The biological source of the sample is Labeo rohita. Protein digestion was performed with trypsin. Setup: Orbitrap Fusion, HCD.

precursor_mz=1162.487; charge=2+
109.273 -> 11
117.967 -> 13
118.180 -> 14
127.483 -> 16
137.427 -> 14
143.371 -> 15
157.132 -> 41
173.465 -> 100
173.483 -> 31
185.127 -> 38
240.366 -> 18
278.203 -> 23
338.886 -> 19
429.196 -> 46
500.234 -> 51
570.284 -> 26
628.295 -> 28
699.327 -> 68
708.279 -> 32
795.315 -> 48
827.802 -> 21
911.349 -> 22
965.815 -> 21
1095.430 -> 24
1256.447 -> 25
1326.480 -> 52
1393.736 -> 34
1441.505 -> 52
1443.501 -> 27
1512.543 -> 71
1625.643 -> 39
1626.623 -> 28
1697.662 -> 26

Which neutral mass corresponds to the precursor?
2322.959 Da, i.e. (m/z − 1.00728) × 2.

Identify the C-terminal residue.
Residue: lysine (K).

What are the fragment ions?
708.279 → y6+
795.315 → y7+
1095.430 → y10+
1326.480 → y12+
1441.505 → y13+
1512.543 → y14+
1625.643 → y15+
185.127 → b2+
429.196 → b4+
500.234 → b5+
628.295 → b6+
699.327 → b7+
157.132 → a2+

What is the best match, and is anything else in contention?
ALEDAQALADAC(+57.02)NADSGEMEDK
Conf.: 99%
Next best: none close

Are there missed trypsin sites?
Zero.

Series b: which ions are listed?
b2, b4, b5, b6 and b7.

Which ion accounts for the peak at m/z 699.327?
At m/z 699.327 the ion is b7+, which denotes the first 7 residues (ALEDAQA), charge 1+.